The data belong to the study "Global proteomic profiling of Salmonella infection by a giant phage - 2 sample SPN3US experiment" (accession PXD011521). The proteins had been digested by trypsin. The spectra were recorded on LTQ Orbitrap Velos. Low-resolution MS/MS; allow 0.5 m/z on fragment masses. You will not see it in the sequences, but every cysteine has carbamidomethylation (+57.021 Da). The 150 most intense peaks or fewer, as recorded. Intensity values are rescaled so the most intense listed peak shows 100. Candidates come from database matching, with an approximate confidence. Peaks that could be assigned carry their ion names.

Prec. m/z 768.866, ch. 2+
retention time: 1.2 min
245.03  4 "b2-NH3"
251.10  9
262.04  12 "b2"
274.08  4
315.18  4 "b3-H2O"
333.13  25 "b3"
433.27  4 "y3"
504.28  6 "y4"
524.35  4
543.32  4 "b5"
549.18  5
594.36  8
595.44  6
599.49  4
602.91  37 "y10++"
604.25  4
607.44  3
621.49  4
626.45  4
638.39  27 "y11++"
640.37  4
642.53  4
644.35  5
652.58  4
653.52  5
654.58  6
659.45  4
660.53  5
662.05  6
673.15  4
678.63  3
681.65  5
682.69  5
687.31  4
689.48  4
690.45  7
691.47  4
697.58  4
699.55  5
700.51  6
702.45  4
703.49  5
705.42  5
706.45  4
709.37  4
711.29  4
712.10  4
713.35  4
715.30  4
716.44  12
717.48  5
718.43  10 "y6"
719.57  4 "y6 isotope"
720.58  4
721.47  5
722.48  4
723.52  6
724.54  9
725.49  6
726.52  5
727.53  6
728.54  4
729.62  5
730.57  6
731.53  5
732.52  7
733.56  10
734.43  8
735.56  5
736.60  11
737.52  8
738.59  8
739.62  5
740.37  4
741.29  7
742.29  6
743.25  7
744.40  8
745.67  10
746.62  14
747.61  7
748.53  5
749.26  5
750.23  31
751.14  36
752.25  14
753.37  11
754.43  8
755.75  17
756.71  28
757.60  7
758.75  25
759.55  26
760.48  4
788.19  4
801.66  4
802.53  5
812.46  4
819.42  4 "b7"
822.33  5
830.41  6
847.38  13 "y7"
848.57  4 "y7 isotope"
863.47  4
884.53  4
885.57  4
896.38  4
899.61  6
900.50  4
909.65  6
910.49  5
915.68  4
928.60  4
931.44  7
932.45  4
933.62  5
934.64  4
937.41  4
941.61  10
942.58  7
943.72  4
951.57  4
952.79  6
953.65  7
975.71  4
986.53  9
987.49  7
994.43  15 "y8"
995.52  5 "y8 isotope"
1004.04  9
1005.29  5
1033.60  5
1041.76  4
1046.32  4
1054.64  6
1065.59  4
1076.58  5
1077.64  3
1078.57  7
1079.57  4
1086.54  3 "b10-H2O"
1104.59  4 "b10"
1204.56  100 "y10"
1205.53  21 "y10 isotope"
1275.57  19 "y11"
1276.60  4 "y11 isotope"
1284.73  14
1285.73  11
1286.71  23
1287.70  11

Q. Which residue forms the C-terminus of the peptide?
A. The residue is arginine (R).

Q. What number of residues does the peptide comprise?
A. 13 residues.

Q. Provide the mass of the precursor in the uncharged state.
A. 1535.717 Da; that is (m/z − 1.00728) times 2.

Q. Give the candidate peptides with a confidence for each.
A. NFAPIFEDVAEER
Certainty: confident

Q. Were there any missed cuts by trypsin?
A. No missed cleavages.

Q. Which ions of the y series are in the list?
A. y3, y4, y6, y7, y8, y10 and y11.